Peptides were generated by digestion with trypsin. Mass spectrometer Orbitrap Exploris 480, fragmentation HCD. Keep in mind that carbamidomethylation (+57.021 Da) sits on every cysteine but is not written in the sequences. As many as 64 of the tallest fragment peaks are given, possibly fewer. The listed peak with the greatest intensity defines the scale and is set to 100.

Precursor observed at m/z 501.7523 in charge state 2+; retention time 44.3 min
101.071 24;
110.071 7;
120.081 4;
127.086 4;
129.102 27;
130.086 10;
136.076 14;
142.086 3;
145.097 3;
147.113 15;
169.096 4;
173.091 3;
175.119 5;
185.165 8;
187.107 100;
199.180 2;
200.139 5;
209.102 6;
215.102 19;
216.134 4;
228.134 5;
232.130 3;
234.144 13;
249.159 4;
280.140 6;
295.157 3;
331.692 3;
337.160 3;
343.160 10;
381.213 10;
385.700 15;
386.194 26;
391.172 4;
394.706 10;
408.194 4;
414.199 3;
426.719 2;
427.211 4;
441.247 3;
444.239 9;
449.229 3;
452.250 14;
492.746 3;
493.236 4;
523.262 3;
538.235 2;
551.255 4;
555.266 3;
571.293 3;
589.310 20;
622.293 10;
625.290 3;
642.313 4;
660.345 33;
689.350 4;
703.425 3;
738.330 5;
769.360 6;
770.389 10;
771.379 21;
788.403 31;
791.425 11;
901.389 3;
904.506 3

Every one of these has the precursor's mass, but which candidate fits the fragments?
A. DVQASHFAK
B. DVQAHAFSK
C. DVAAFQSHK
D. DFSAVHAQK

Choose B, DVQAHAFSK.

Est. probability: 0.99
Peak assignments: 187.11 (a2) | 660.35 (y6) | 788.40 (y7) | 129.10 (y1-H2O) | 386.19 (y7-NH3^2+) | 101.07 (imm. Q) | 771.38 (y7-NH3) | 589.31 (y5) | 215.10 (b2) | 385.70 (y7-H2O^2+) | 147.11 (y1) | 452.25 (y4) | 234.14 (y2) | 343.16 (b3) | 130.09 (y1-NH3) | 770.39 (y7-H2O) | 622.29 (b6) | 394.71 (y7^2+) | 381.21 (y3) | 444.24 (y8^2+) | 110.07 (imm. H) | 769.36 (b7) | 209.10 (internal AH) | 280.14 (internal AHA) | 200.14 (internal VQ-CO) | 228.13 (internal VQ) | 493.24 (precursor-NH3^2+) | 551.26 (b5) | 216.13 (y2-H2O) | 427.21 (internal AHAF) | 120.08 (imm. F) | 414.20 (b4) | 337.16 (internal QAH) | 523.26 (a5) | 295.16 (y5^2+) | 571.29 (y5-H2O) | 492.75 (precursor-H2O^2+)